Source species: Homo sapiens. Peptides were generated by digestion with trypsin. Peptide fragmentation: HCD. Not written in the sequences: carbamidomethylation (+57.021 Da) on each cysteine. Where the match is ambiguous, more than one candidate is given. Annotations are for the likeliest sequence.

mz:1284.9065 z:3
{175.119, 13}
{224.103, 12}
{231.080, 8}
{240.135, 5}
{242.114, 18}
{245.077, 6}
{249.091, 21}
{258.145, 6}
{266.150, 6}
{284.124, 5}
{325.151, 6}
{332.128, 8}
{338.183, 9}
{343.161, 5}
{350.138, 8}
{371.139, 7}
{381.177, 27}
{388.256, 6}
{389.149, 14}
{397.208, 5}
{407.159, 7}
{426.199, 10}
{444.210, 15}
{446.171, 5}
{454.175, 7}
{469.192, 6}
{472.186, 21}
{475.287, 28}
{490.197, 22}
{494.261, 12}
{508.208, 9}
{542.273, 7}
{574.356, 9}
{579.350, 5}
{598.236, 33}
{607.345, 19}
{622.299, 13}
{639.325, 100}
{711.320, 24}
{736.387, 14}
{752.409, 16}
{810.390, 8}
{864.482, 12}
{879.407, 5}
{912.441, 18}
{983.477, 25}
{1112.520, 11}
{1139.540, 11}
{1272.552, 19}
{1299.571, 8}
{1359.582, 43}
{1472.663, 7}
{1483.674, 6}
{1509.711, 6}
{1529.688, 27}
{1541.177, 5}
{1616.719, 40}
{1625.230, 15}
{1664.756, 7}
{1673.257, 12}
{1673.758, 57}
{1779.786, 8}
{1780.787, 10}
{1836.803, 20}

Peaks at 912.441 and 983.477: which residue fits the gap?
Gap: 71.036 | Match: alanine (A) | Residue mass: 71.037

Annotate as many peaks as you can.
y1+ = 175.119, y2+ = 338.183, y4+ = 542.273, y5+ = 639.325, y6+ = 752.409, y7+ = 912.441, y8+ = 983.477, y9+ = 1112.520, y10+ = 1272.552, y11+ = 1359.582, y12+ = 1472.663, y13+ = 1529.688, y14+ = 1616.719, y15+ = 1779.786, y16+ = 1836.803, y29++ = 1673.257, b4+ = 407.159, b5+ = 508.208, y5-NH3+ = 622.299, y29-NH3++ = 1664.756, b3-H2O+ = 242.114, b4-CH4SO+ = 343.161, b4-H2O+ = 389.149, b5-CH4SO+ = 444.210, b5-H2O+ = 490.197, int TM[Oxidation]-H2O = 231.080, int EK-H2O = 240.135, int TM[Oxidation] = 249.091, int EK = 258.145, int PPA = 266.150, int PAD = 284.124, int TTM[Oxidation]-H2O = 332.128, int TTM[Oxidation] = 350.138, int PPAD = 381.177, int PADL = 397.208, int PPADL = 494.261, int PPADLI = 607.345, y15+ iso1 = 1780.787

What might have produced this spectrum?
#1 GTTM[Oxidation]TPPADLIEKCDCPLGYSGLSCEACLPGFYR	high, 99%

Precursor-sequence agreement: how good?
Theoretical m/z = 1284.9064, thus error = +0.1 ppm.